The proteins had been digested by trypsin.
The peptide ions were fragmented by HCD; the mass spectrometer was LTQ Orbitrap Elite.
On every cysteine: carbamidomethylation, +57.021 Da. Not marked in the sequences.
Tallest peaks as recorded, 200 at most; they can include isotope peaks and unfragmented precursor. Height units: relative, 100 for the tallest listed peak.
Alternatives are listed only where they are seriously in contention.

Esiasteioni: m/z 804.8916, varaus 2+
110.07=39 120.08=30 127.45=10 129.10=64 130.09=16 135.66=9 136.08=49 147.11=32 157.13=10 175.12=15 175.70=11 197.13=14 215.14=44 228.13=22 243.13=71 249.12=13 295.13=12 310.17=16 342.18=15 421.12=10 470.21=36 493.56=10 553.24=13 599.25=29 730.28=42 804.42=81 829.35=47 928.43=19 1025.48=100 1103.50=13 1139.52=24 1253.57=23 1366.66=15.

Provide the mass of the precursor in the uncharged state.
1607.769 Da, i.e. (m/z − 1.00728) × 2.

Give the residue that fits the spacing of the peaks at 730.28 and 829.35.
That is a gap of 99.07, so it matches valine (V) (residue mass 99.07).

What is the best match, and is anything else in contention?
IEINNPVVMECYK (very strong)

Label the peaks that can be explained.
| m/z | ion |
|---|---|
| 1025.48 | y8 |
| 243.13 | b2 |
| 129.10 | y1-H2O |
| 136.08 | imm(Y) |
| 829.35 | y6 |
| 215.14 | a2 |
| 730.28 | y5 |
| 470.21 | y3 |
| 147.11 | y1 |
| 599.25 | y4 |
| 1139.52 | y9 |
| 1253.57 | y10 |
| 228.13 | internal IN |
| 928.43 | y7 |
| 130.09 | y1-NH3 |
| 310.17 | y2 |
| 1366.66 | y11 |
| 342.18 | internal INN |
| 197.13 | internal PV |
| 421.12 | internal MEC |

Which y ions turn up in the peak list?
y1, y2, y3, y4, y5, y6, y7, y8, y9, y10 and y11.

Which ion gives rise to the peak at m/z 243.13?
Ion: b2. m/z: 243.13. Corresponds to the first 2 residues (IE), charge 1+.

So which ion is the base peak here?
That's y8 at m/z 1025.48, in other words the last 8 residues (PVVMECYK), charge 1+.

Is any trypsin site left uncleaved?
None.